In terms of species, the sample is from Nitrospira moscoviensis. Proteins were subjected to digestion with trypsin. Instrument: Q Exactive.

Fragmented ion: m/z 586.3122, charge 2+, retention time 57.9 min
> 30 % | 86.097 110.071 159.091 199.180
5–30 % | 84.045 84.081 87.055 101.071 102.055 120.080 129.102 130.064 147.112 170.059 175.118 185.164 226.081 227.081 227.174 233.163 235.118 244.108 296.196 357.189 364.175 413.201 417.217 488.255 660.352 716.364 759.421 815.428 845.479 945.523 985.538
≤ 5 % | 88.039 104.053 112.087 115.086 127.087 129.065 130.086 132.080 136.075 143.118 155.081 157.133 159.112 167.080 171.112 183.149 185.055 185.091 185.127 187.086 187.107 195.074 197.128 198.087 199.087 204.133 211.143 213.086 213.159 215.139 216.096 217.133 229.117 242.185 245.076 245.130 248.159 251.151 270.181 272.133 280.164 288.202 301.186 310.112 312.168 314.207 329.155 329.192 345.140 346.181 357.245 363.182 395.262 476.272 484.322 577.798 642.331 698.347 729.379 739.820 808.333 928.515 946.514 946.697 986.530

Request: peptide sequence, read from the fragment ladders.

Precursor m/z 586.3122 at 2+ works out to 1170.610 Da neutral mass.

y fragments, read from the C-terminus, starting with one water and one proton (19.018):
y1 175.118: +156.100 = R
y3 346.181: +171.063 = a gap consistent with G + N
y4 417.217: +71.036 = A
y5 488.255: +71.038 = A
y7 716.364: +228.109 = a gap consistent with D + L/I, or E + V, or M + P
y8 815.428: +99.064 = V
y9 928.515: +113.087 = L/I
y10 985.538: +57.023 = G
Interval from the last y ion to the full peptide (MH+): 186.08 = W

b series, N-terminal end first, starting from the mass of a proton (1.007):
b2 244.108: +243.101 = a gap consistent with D + Q, or E + N, or G + W
b3 357.189: +113.081 = L/I

That gives WGLV<gap 228.109>AA<gap 171.063>R; these steps do not settle the rest. Read L as L or I.

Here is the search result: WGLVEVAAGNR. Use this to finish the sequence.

228.109 = EV (calculated 228.111)
171.063 = GN (calculated 171.064)
Calculated mass 1170.615 Da; observed 1170.610 Da.

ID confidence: secure
What each peak is:
Imm-E-H2O	84.045
Imm-L/I	86.097
Imm-N	87.055
Imm-E	102.055
Imm-R-NH3	112.087
Imm-W	159.091
y1	175.118
b2	244.108
int(GLV)	270.181
y2-NH3	272.133
y3-NH3	329.155
a3	329.192
y3	346.181
b3	357.189
y4	417.217
y5	488.255
parent-NH3++	577.798
y7-H2O	698.347
y7	716.364
y8	815.428
y9	928.515
y10	985.538
Probably mixed in: IISVVPSLDTK/2 at m/z 586.35, with y1 147.112, b2 227.174, y2 248.159, b3 314.207, y3 363.182, y4 476.272, y6 660.352, y7 759.421, y9 945.523